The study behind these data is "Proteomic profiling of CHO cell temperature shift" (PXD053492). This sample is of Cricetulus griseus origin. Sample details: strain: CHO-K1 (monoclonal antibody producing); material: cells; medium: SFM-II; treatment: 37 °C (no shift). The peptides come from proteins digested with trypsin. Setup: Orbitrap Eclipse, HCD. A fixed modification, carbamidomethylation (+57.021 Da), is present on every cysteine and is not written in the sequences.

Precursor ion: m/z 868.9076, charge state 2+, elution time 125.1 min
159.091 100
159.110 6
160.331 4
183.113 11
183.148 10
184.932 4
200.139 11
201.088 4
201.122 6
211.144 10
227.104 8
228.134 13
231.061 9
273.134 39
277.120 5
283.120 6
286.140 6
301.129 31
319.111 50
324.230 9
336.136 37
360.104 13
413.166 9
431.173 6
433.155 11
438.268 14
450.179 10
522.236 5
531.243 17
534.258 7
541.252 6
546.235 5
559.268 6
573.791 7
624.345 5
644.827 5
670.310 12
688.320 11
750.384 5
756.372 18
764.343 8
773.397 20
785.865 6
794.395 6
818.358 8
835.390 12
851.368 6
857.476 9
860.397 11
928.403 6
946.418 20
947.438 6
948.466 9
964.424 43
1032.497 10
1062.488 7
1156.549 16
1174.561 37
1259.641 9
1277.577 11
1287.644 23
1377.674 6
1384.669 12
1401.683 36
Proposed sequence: EATEKEFEPLLNWM (firm, 99%)
Modifications: none | Intensity explained: 78% | Bond coverage: 11 of 13 | Precursor neutral mass: 1735.801 Da | Order not shown by the fragments: E1-A2, T3-E4
Peak annotations: y2+ at 336.136, y3+ at 450.179, y6+ at 773.397, b2+ at 201.088, b4+ at 431.173, b5+ at 559.268, b6+ at 688.320, b7+ at 835.390, b8+ at 964.424, b9++ at 531.243, b10+ at 1174.561, b11+ at 1287.644, b12+ at 1401.683, b13++ at 794.395, y3-NH3+ at 433.155, y4-NH3+ at 546.235, y6-NH3+ at 756.372, y8-NH3+ at 1032.497, y10-H2O++ at 644.827, b4-H2O+ at 413.166, b5-H2O+ at 541.252, b6-H2O+ at 670.310, b7-NH3+ at 818.358, b8-H2O+ at 946.418, b9-H2O++ at 522.236, b10-H2O+ at 1156.549, b12-NH3+ at 1384.669, b13-NH3++ at 785.865, a11+ at 1259.641, precursor-NH3++ at 860.397, int PL-CO at 183.148, int LN-CO at 200.139, int PL at 211.144, int EP at 227.104, int LN at 228.134, int NW-CO at 273.134, int EF at 277.120, int NW at 301.129, int PLL at 324.230, int PLLN at 438.268, int EKEF at 534.258, int PLLNW at 624.345, imm. W at 159.091